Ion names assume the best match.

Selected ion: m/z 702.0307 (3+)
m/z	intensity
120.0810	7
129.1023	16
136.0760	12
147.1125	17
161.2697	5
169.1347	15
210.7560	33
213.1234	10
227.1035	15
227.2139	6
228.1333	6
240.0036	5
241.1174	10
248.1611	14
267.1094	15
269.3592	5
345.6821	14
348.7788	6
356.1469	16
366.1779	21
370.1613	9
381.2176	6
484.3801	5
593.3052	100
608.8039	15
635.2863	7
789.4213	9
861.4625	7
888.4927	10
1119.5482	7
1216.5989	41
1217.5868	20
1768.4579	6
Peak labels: none
Sequence: unassigned

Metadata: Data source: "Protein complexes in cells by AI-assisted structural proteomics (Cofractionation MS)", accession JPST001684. This one is from Bacillus subtilis subsp. subtilis str. 168. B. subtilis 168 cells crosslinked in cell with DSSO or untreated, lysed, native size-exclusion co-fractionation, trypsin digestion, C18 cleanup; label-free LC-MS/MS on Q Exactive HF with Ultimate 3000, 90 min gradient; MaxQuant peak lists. Recorded for this sample: strain: 168. The proteins were cleaved with trypsin.